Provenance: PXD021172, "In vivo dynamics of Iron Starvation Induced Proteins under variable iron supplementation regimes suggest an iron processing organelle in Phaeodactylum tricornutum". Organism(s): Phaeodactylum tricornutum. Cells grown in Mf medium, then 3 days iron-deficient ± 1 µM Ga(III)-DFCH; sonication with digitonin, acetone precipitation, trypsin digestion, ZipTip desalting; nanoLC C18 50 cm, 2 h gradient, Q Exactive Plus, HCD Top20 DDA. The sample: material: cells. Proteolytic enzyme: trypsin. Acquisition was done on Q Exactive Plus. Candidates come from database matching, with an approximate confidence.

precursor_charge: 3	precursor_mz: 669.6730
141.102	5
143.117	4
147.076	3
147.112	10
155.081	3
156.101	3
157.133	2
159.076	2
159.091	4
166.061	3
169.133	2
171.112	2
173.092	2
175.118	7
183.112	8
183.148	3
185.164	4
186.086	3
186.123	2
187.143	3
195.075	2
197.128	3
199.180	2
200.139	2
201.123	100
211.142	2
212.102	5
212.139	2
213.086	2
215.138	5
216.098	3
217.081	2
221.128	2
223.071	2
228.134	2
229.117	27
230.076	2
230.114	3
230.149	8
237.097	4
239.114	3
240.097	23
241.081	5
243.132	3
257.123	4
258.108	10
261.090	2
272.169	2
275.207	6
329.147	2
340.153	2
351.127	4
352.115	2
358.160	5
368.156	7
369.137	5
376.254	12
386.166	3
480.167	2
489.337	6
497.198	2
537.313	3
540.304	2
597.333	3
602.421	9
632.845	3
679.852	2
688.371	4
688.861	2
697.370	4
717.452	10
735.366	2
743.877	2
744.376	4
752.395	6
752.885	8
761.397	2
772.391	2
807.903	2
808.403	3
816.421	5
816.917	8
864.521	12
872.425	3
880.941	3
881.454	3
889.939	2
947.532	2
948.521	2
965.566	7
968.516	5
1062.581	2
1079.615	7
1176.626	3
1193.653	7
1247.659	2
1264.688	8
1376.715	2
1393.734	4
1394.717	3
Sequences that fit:
1) DLEQQEANNTFDLLTKK | confident
Precursor mass error: +0.8 ppm
Share of listed intensity explained: 71%
Backbone bonds with an ion: 15 of 16
Protein match: Small ribosomal subunit protein uS2c (rps2, A0T0E0)
Location: 116-132
Organism: Phaeodactylum tricornutum
Neutral mass: 2005.997 Da
Assignments: 147.112 -> y(1) | 186.086 -> int. AN | 187.143 -> int. LT-CO | 197.128 -> int. LT-H2O | 201.123 -> a(2) | 212.139 -> int. TK-H2O | 215.138 -> int. LT | 216.098 -> int. NT | 229.117 -> b(2) | 230.114 -> int. EQ-CO | 230.149 -> int. TK | 240.097 -> int. EQ-H2O | 243.132 -> int. LE | 257.123 -> int. QQ | 258.108 -> int. EQ | 275.207 -> y(2) | 329.147 -> int. QEA | 340.153 -> b(3)-H2O | 358.160 -> b(3) | 368.156 -> int. EQQ-H2O | 376.254 -> y(3) | 386.166 -> int. EQQ | 489.337 -> y(4) | 540.304 -> y(9)++ | 597.333 -> y(10)++ | 602.421 -> y(5) | 632.845 -> y(11)++ | 688.371 -> y(12)-H2O++ | 688.861 -> y(12)-NH3++ | 697.370 -> y(12)++ | 717.452 -> y(6) | 752.395 -> y(13)-H2O++ | 752.885 -> y(13)-NH3++ | 761.397 -> y(13)++ | 816.421 -> y(14)-H2O++ | 816.917 -> y(14)-NH3++ | 864.521 -> y(7) | 880.941 -> y(15)-H2O++ | 889.939 -> y(15)++ | 965.566 -> y(8) | 1062.581 -> y(9)-NH3 | 1079.615 -> y(9) | 1176.626 -> y(10)-NH3 | 1193.653 -> y(10) | 1247.659 -> y(11)-NH3 | 1264.688 -> y(11) | 1376.715 -> y(12)-NH3 | 1393.734 -> y(12)